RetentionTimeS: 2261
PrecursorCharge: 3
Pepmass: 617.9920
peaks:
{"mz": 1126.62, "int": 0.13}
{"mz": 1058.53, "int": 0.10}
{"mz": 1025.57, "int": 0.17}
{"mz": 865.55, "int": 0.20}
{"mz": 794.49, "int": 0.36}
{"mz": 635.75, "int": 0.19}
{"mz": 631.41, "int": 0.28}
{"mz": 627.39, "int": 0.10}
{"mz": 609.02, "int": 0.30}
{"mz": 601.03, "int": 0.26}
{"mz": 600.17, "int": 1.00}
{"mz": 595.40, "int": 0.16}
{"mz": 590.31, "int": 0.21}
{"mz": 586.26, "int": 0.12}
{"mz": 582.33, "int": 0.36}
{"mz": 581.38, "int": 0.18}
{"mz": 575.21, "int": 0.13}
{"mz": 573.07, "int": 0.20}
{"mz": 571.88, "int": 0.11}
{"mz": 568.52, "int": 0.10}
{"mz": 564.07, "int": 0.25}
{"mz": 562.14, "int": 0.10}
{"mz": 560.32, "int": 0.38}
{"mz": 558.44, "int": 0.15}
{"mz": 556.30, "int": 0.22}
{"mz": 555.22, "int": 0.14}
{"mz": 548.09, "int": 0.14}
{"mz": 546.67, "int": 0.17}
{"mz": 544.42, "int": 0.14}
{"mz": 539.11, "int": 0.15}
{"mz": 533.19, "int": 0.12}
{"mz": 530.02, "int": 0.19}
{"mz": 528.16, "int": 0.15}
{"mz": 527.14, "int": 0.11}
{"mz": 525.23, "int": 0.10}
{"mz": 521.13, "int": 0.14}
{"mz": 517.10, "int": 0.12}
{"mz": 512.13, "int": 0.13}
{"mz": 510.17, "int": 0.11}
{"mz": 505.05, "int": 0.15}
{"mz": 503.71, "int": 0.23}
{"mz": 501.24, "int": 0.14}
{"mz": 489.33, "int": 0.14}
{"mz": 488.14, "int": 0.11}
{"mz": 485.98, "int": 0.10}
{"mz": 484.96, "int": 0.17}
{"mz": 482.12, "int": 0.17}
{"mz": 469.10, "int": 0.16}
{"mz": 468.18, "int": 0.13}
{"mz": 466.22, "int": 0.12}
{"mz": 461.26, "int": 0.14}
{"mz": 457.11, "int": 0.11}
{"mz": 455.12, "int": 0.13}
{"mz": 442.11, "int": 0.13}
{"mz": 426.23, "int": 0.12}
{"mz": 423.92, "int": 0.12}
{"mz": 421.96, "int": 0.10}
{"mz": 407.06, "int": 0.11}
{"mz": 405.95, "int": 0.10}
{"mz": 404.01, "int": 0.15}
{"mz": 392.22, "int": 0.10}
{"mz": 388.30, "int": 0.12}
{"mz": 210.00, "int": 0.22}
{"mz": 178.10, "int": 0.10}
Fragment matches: {"y4": 388.30, "y5": 489.33, "y6": 560.32, "y7": 631.41, "y8": 794.49, "y9": 865.55, "y10": 1025.57, "y11": 1126.62, "y11(2+)": 564.07, "b7": 556.30, "b8": 627.39, "b12": 1058.53, "b12(2+)": 530.02}
Best candidate: AGATAIAAVTC(+57.02)AYAATALGK
Match confidence: very high
Alternatives: none
Modifications: carbamidomethylation on C11
Calculated mass: 1850.9560 Da
Precursor error: -1.0 ppm
Matched intensity: 24%
Bond coverage: 10 of 19
Precursor neutral mass: 1850.954 Da

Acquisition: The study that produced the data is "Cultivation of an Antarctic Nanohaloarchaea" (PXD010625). Conditions of this sample: run type: fraction series; organism: Candidatus Nanohaloarchaeum antarcticus with Halorubrum lacusprofundi (enrichment co-culture); material: cells (whole cell protein extract); extract: SDS-PAGE gel slice, in-gel trypsin digest; fraction: gel slice 175-315 kDa. Cleavage enzyme: trypsin. Instrument used: Orbitrap Fusion Lumos. Fragment masses are of low resolution, good to about 0.5 m/z.